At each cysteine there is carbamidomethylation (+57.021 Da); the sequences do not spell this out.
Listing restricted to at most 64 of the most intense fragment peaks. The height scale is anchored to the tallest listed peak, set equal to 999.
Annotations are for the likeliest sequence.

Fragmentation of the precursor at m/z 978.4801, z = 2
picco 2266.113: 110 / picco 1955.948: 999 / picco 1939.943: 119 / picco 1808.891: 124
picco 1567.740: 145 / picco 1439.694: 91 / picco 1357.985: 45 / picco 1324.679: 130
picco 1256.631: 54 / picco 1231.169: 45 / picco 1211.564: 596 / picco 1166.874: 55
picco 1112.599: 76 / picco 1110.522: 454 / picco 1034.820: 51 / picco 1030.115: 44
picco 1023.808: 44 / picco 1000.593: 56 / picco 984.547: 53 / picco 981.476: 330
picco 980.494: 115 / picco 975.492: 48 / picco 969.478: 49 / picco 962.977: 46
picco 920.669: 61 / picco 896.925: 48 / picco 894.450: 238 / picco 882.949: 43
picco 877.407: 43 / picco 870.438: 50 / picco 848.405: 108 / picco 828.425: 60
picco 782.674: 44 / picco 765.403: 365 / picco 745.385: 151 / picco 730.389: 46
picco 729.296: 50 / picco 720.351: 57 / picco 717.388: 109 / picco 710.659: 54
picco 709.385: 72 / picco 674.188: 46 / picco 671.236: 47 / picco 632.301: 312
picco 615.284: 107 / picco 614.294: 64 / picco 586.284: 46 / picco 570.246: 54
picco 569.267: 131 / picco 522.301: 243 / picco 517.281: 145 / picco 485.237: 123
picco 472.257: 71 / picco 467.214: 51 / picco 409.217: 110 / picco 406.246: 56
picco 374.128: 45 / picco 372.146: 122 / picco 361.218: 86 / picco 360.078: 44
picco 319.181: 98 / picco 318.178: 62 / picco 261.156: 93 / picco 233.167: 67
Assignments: 233.17 a(2), 261.16 b(2), 318.18 b(3), 409.22 y(3), 517.28 b(5), 522.30 y(4), 614.29 b(6)-H2O, 615.28 b(6)-NH3, 632.30 b(6), 720.35 y(12)(2+), 745.39 b(7), 765.40 y(6), 828.43 b(8)-H2O, 848.41 y(15)(2+), 877.41 y(7)-NH3, 894.45 y(7), 969.48 prec-H2O(2+), 975.49 b(9), 981.48 y(8), 1110.52 y(9), 1211.56 y(10), 1324.68 y(11), 1439.69 y(12), 1567.74 y(13), 1808.89 y(16), 1955.95 prec
ID: FLGAQDLTESEGWLSFR (confidence 0.99)
Modified residues: none
Molecular formula: C89H130N22O28
Theoretical neutral mass: 1954.9425 Da
Precursor mass error: +1.6 ppm
Matched intensity: 67%
Bonds covered: 13 of 16
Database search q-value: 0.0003
Protein match: Thialysine N-epsilon-acetyltransferase (Sat2, Q6P8J2)
Order not shown by the fragments: G12-W13, S15-R17

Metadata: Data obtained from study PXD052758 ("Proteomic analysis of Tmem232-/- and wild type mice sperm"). Taxonomy: Mus musculus. The peptides come from proteins digested with trypsin. The instrument used was timsTOF Pro. Fragment peaks have been charge-reduced to 1+ wherever their charge could be determined.